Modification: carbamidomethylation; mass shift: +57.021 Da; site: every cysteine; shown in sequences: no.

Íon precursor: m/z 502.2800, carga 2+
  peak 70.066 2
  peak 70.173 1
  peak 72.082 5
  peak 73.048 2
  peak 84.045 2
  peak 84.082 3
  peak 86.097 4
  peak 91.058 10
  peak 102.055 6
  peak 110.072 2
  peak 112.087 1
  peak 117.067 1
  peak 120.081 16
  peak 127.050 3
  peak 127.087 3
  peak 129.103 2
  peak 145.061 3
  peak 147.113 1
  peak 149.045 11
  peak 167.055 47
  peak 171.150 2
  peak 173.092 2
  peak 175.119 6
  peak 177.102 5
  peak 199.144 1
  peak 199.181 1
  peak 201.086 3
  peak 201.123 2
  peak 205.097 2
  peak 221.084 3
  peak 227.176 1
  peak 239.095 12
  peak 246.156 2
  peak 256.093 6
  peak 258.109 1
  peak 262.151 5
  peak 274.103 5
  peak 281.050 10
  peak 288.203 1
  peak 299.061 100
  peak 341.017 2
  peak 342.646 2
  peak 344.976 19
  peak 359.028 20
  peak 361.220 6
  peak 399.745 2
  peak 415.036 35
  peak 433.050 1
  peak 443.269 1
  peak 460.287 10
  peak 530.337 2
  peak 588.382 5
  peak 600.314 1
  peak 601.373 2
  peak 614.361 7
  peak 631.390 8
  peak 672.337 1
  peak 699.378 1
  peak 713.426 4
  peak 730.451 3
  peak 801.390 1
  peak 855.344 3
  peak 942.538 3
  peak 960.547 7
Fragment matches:
175.12	y1
262.15	y2
361.22	y3
460.29	y4
631.39	y5
730.45	y6
145.06	b2
274.10	b3
614.36	y5-NH3
713.43	y6-NH3
127.05	b2-H2O
256.09	b3-H2O
117.07	a2
72.08	immonium V
84.05	immonium E-H2O
102.06	immonium E
112.09	immonium R-NH3
Interpretation: GSEVK[Carbamyl]VVSR, probability 0.90
Theoretical neutral mass: 1002.5458 Da
Precursor mass error: -0.4 ppm
Matched intensity: 18%
Neutral mass: 1002.545 Da
Order not shown by the fragments: G1-S2

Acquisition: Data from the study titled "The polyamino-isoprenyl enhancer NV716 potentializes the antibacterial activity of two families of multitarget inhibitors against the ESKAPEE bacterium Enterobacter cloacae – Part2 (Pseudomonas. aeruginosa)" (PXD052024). The sample was sourced from Pseudomonas aeruginosa BWHPSA046. Sample conditions: strain: PAO1; material: total cell lysate; extract: streptavidin enrichment of desthiobiotin-clicked proteins. Proteolysis was carried out with trypsin. The instrument used was Q Exactive Plus. Where isotope peaks gave a fragment's charge, it was converted to its singly charged m/z.